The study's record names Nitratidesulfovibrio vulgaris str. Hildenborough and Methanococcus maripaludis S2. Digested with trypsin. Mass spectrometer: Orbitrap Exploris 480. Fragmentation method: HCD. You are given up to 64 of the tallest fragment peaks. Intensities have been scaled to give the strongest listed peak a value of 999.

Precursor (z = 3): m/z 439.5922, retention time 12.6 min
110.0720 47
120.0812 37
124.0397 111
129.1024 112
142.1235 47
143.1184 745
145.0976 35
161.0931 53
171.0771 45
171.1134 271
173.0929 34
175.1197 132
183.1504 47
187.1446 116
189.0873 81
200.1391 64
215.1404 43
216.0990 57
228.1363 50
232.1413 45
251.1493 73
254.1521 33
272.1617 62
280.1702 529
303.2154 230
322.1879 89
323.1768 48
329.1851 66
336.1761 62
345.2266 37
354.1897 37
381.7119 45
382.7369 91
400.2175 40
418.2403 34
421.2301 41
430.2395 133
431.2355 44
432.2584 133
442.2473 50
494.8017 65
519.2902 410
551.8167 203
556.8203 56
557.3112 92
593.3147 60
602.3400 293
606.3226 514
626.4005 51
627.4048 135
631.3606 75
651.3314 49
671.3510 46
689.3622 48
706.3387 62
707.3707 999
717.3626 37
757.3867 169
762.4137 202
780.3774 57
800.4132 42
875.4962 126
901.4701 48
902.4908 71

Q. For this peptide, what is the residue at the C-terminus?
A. That is arginine (R).

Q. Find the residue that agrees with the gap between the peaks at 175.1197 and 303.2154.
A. Gap: 128.0957 | Match: lysine (K) | Residue mass: 128.0950

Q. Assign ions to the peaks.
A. 175.1197 y1, 187.1446 a2, 215.1404 b2, 303.2154 y2, 329.1851 b3, 381.7119 y6²⁺, 418.2403 y3, 494.8017 y8²⁺, 551.8167 y9²⁺, 602.3400 y10²⁺, 762.4137 y6, 875.4962 y7

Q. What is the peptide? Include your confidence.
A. LTNLLSEKDKR
Probability correct: 0.99
Another precursor seems to contribute: GITSSSLGR [z=2] - 171.1134 b2, 232.1413 y2, 272.1617 b3, 345.2266 y3, 432.2584 y4, 519.2902 y5, 606.3226 y6, 707.3707 y7